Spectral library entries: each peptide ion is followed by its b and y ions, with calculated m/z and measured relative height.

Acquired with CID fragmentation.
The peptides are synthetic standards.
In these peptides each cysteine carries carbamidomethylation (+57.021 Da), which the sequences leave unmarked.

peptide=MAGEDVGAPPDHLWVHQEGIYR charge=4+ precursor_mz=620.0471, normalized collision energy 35
658.671;1.000 = y17³⁺
937.968;0.937 = y16²⁺
825.413;0.381 = y13²⁺
606.641;0.340 = y15³⁺
740.027;0.264 = y19³⁺
603.244;0.264 = b6
625.648;0.243 = y16³⁺
731.303;0.213 = b8
909.458;0.168 = y15²⁺
719.373;0.166 = y11²⁺
203.085;0.165 = b2
504.176;0.152 = b5
389.149;0.144 = b4
776.886;0.136 = y12²⁺
479.918;0.129 = y11³⁺
765.389;0.127 = y6
451.728;0.126 = y7²⁺
637.330;0.100 = y5
660.266;0.096 = b7
594.301;0.088 = y9²⁺
508.288;0.082 = y4
650.844;0.064 = y10²⁺
260.106;0.059 = b3
856.896;0.054 = b16²⁺
501.262;0.050 = y8²⁺
383.198;0.043 = y6²⁺
902.448;0.033 = y7
338.182;0.027 = y2
175.119;0.023 = y1
788.367;0.018 = b15²⁺
571.600;0.017 = b16³⁺
589.251;0.016 = b12²⁺
920.925;0.015 = b17²⁺
1001.516;0.014 = y8
738.832;0.014 = b14²⁺
518.260;0.013 = y12³⁺
828.356;0.009 = b9
1187.596;0.008 = y9
657.300;0.008 = b18³⁺
676.307;0.008 = b19³⁺
1040.435;0.007 = b11
434.231;0.007 = y10³⁺
396.537;0.006 = y9³⁺
1300.680;0.005 = y10
334.510;0.005 = y8³⁺
319.169;0.004 = y5²⁺
301.487;0.003 = y7³⁺
645.793;0.003 = b13²⁺
1575.726;0.002 = b15

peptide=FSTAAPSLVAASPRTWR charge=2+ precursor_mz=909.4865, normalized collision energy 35
873.469;1.000 = y7
802.432;0.667 = y6
670.875;0.495 = y12²⁺
874.467;0.438 = b9
835.952;0.312 = y16²⁺
1340.743;0.258 = y12
1043.574;0.253 = y9
792.436;0.237 = y15²⁺
1643.854;0.190 = b16
822.431;0.187 = b16²⁺
715.400;0.174 = y5
729.391;0.138 = b15²⁺
1016.541;0.136 = b11
706.394;0.130 = y13²⁺
944.506;0.129 = y8
1356.727;0.124 = b14
462.246;0.122 = y3
775.398;0.098 = b8
1103.573;0.096 = b12
522.291;0.091 = y9²⁺
945.504;0.091 = b10
662.314;0.083 = b7
1156.659;0.082 = y10
478.230;0.082 = b5
1670.897;0.074 = y16
575.282;0.071 = b6
622.349;0.069 = y11²⁺
1200.626;0.068 = b13
1243.691;0.052 = y11
361.198;0.047 = y2
618.347;0.040 = y4
407.193;0.040 = b4
1457.775;0.036 = b15
1411.781;0.033 = y13
1482.818;0.015 = y14
1583.865;0.014 = y15
336.155;0.004 = b3

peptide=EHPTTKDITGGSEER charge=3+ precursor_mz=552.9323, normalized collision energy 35
695.844;1.000 = y13²⁺
540.770;0.154 = b10²⁺
634.279;0.107 = y6
267.109;0.089 = b2
735.327;0.073 = y7
304.162;0.048 = y2
677.318;0.037 = b13²⁺
577.258;0.034 = y5
512.259;0.026 = b9²⁺
368.167;0.024 = y7²⁺
520.236;0.022 = y4
647.318;0.019 = y12²⁺
461.735;0.015 = b8²⁺
848.411;0.009 = y8
596.794;0.009 = y11²⁺
424.709;0.008 = y8²⁺
963.438;0.007 = y9
175.119;0.006 = y1
741.839;0.005 = b14²⁺
433.204;0.004 = y3
694.352;0.004 = b6
612.796;0.004 = b12²⁺
922.463;0.003 = b8
405.193;0.003 = b7²⁺
809.379;0.003 = b7
317.643;0.003 = y6²⁺
364.162;0.002 = b3
566.257;0.002 = b5
347.680;0.002 = b6²⁺
465.209;0.002 = b4
1023.511;0.002 = b9
482.223;0.001 = y9²⁺
1091.533;0.001 = y10
1192.580;0.001 = y11
289.132;0.001 = y5²⁺
233.108;0.001 = b4²⁺
764.374;0.001 = y14²⁺

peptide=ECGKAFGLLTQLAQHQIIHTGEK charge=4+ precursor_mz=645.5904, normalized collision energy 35
632.665;1.000 = b17³⁺
631.336;0.995 = y11²⁺
802.431;0.988 = y14²⁺
687.878;0.561 = y12²⁺
751.907;0.450 = y13²⁺
535.290;0.378 = y14³⁺
572.985;0.330 = y15³⁺
858.973;0.306 = y15²⁺
764.094;0.151 = y21³⁺
684.367;0.146 = y6
603.303;0.134 = b11²⁺
571.283;0.124 = y5
629.686;0.124 = y17³⁺
595.817;0.114 = y10²⁺
976.492;0.103 = b9
863.408;0.097 = b8
488.750;0.092 = b9²⁺
610.679;0.086 = y16³⁺
678.709;0.074 = y18³⁺
458.921;0.059 = y12³⁺
750.324;0.056 = b7
552.284;0.056 = b15³⁺
342.687;0.055 = y6²⁺
539.273;0.054 = b10²⁺
501.607;0.053 = y13³⁺
811.750;0.051 = b22³⁺
702.388;0.046 = y19³⁺
745.087;0.045 = y20³⁺
546.234;0.043 = b5
693.302;0.040 = b6
944.026;0.036 = y17²⁺
797.452;0.034 = y7
463.259;0.032 = y8²⁺
768.735;0.032 = b21³⁺
948.493;0.032 = b17²⁺
915.515;0.031 = y16²⁺
399.229;0.031 = y7²⁺
594.970;0.029 = b16³⁺
659.845;0.029 = b12²⁺
891.951;0.028 = b16²⁺
434.225;0.027 = y4
421.226;0.025 = y11³⁺
432.208;0.024 = b8²⁺
925.510;0.020 = y8
397.547;0.017 = y10³⁺
286.145;0.015 = y5²⁺
670.359;0.015 = b18³⁺
1077.540;0.014 = b10
347.102;0.014 = b3
347.155;0.014 = b6²⁺
290.081;0.013 = b2
333.177;0.012 = y3
1205.598;0.011 = b11
1062.569;0.011 = y9
276.155;0.010 = y2
1053.079;0.010 = y19²⁺
1017.560;0.008 = y18²⁺
1145.637;0.006 = y21²⁺
238.102;0.005 = b4²⁺
1124.089;0.003 = b20²⁺
191.099;0.002 = y5³⁺
1190.628;0.002 = y10
1073.565;0.001 = b19²⁺
309.175;0.001 = y8³⁺
1152.599;0.001 = b21²⁺

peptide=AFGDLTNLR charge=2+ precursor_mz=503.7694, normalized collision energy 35
788.426;1.000 = y7
219.113;0.214 = b2
616.378;0.192 = y5
468.251;0.157 = y8²⁺
391.161;0.124 = b4
402.246;0.114 = y3
731.405;0.095 = y6
288.203;0.052 = y2
605.293;0.047 = b6
276.134;0.042 = b3
175.119;0.030 = y1
832.420;0.022 = b8
719.336;0.021 = b7
394.717;0.016 = y7²⁺
308.692;0.005 = y5²⁺
935.495;0.003 = y8
366.206;0.001 = y6²⁺
504.245;0.001 = b5

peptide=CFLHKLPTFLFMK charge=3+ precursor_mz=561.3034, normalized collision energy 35
442.241;1.000 = y7²⁺
883.475;0.936 = y7
400.218;0.650 = b6²⁺
538.306;0.443 = y4
631.360;0.437 = y10²⁺
686.344;0.413 = b5
799.428;0.404 = b6
687.902;0.404 = y11²⁺
448.744;0.328 = b7²⁺
499.268;0.301 = b8²⁺
768.399;0.273 = b12²⁺
498.783;0.265 = y8²⁺
786.422;0.255 = y6
685.374;0.251 = y5
421.190;0.211 = b3
343.676;0.187 = b5²⁺
308.106;0.167 = b2
702.878;0.139 = b11²⁺
761.436;0.136 = y12²⁺
996.559;0.116 = y8
213.114;0.108 = y3²⁺
425.222;0.104 = y3
629.344;0.099 = b10²⁺
997.529;0.061 = b8
896.481;0.050 = b7
278.153;0.043 = y2
572.802;0.041 = b9²⁺
279.628;0.029 = b4²⁺
1124.654;0.022 = y9
269.657;0.017 = y4²⁺
562.830;0.006 = y9²⁺

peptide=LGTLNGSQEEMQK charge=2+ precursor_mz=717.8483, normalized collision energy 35
936.409;1.000 = y8
1050.452;0.982 = y9
879.388;0.319 = y7
535.254;0.298 = y4
664.297;0.261 = y5
792.356;0.254 = y6
406.212;0.250 = y3
632.796;0.245 = y11²⁺
582.272;0.162 = y10²⁺
499.287;0.158 = b5
1029.485;0.142 = b10
1163.536;0.138 = y10
1288.584;0.122 = b12
272.160;0.116 = b3
661.306;0.105 = y12²⁺
900.442;0.087 = b9
525.730;0.064 = y9²⁺
275.171;0.061 = y2
1160.525;0.057 = b11
385.245;0.052 = b4
771.400;0.027 = b8
1321.605;0.019 = y12
556.309;0.015 = b6
468.708;0.009 = y8²⁺
1264.584;0.008 = y11
440.197;0.003 = y7²⁺

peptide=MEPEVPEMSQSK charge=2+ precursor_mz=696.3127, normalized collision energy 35
566.271;1.000 = y10²⁺
806.371;0.223 = y7
1131.535;0.132 = y10
586.254;0.117 = b5
905.440;0.031 = y8
261.090;0.026 = b2
449.235;0.008 = y4
943.390;0.007 = b8
487.186;0.006 = b4
1034.482;0.005 = y9
630.792;0.005 = y11²⁺
1158.481;0.003 = b10
580.276;0.003 = y5
683.307;0.003 = b6
709.319;0.002 = y6
453.223;0.002 = y8²⁺
1030.422;0.002 = b9
234.145;0.001 = y2
1245.513;0.001 = b11
358.143;0.001 = b3
1260.578;0.001 = y11
362.203;0.001 = y3
812.349;0.001 = b7

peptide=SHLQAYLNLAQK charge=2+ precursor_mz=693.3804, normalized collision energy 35
1161.663;1.000 = y10
1048.579;0.801 = y9
920.520;0.750 = y8
849.483;0.568 = y7
338.182;0.445 = b3
225.098;0.365 = b2
537.278;0.276 = b5
573.336;0.242 = y5
686.420;0.224 = y6
466.241;0.209 = b4
813.425;0.209 = b7
649.864;0.195 = y11²⁺
1040.552;0.185 = b9
1111.589;0.178 = b10
927.468;0.146 = b8
1239.648;0.115 = b11
346.208;0.099 = y3
459.293;0.099 = y4
700.341;0.099 = b6
520.780;0.076 = b9²⁺
407.216;0.047 = b7²⁺
556.298;0.041 = b10²⁺
275.171;0.039 = y2
581.335;0.031 = y10²⁺
464.238;0.018 = b8²⁺
620.328;0.013 = b11²⁺
425.245;0.002 = y7²⁺